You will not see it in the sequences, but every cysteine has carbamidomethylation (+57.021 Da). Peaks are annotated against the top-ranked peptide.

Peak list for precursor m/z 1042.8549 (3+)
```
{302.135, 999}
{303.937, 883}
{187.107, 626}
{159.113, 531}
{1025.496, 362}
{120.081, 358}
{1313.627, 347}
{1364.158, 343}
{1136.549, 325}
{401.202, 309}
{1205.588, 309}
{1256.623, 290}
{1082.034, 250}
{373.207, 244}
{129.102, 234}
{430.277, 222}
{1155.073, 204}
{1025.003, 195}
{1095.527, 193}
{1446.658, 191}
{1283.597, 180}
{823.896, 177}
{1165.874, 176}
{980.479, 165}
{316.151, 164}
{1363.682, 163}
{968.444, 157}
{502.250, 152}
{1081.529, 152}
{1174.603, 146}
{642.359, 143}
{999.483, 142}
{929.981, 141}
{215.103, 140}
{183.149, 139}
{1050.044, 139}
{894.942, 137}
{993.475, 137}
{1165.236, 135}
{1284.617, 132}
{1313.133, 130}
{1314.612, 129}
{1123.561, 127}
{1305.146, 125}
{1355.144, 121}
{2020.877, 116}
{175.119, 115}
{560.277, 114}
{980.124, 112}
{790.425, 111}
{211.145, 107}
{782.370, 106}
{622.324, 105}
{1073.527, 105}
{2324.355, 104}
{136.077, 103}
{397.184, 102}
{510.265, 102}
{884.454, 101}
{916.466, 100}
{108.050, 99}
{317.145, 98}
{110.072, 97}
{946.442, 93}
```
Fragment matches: 175.12 = y1 +R; 430.28 = y4 +AAL; 642.36 = y6 +PD; 884.45 = y8 +QN; 999.48 = y9 +D; 1136.55 = y10 +H; 1283.60 = y11 +F; 1446.66 = y12 +Y; 823.90 = y14^2 +SI; 894.94 = y16^2 +AA; 968.44 = y17^2 +M(ox); 1025.00 = y18^2 +L; 1081.53 = y19^2 +L; 1155.07 = y20^2 +F; 1205.59 = y21^2 +T; 1313.13 = y23^2 +NT; 1363.68 = y24^2 +T; 187.11 = b2 +SV; 302.14 = b3 +D; 401.20 = b4 +V; 502.25 = b5 +T; 1355.14 = y24-17^2; 1174.60 = b11-17; 159.11 = a2; 373.21 = a4; 215.10 = internal VD; 316.15 = internal DVT; 317.15 = internal TNT; 110.07 = Imm-H; 120.08 = Imm-F; 136.08 = Imm-Y; 1025.50 = y18^2 M+1; 1082.03 = y19^2 M+1; 1313.63 = y23^2 M+1
Ranked matches:
  SVDVTNTTFLLM(ox)AASIYFHDQNPDAALR - 0.90
Bond coverage: 19 of 27; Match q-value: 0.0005; Protein match: Coatomer subunit epsilon (Cope, O89079); Species: Mus musculus

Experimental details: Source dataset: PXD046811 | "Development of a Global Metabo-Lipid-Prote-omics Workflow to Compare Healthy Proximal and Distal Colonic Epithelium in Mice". organism=Mus musculus. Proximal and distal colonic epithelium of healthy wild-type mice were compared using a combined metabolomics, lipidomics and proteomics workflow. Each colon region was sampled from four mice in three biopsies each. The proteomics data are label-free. Sample details: genotype: wild type; health: healthy. Digestion protease: trypsin. Peptides were fragmented with HCD and the spectra were recorded on Q Exactive HF-X.